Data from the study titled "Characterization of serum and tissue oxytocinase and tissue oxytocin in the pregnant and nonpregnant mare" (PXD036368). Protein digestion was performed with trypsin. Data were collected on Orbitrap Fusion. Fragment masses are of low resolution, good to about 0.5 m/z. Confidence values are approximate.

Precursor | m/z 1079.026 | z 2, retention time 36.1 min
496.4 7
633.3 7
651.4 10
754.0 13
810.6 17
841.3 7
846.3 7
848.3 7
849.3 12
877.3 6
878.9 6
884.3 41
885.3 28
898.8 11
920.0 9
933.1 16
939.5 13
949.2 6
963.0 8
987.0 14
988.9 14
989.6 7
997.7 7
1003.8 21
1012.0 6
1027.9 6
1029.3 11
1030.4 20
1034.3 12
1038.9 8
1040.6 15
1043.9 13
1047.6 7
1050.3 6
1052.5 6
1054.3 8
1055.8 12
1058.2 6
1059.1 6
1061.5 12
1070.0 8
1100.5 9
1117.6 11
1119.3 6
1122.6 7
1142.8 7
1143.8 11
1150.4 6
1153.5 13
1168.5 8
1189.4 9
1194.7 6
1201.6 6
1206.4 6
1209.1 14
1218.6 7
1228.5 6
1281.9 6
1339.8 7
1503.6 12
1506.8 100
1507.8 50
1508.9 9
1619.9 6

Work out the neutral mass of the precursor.
Using (m/z − 1.00728) × 2, the mass is 2156.037 Da.

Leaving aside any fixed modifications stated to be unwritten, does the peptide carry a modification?
Modifications to report: none.

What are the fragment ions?
496.4 y4, 939.5 y8, 1040.6 y9 +T, 1153.5 y10 +L, 1506.8 y14, 754.0 y14^2, 1619.9 y15 +L, 810.6 y15^2, 933.1 y18^2 +SSA, 997.7 y19^2 +E, 651.4 b6, 1117.6 b11, 1218.6 b12 +T, 633.3 b6-H2O, 1100.5 b11-NH3, 1201.6 b12-NH3, 1070.0 precursor-H2O^2, 1507.8 y14+i

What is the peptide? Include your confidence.
YESSALPAGQLTSLQDYASR (99%)

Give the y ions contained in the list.
y4, y8, y9, y10, y14, y15, y18 and y19.

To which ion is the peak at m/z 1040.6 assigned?
At m/z 1040.6 the ion is y9, which denotes the last 9 residues (TSLQDYASR), charge 1+.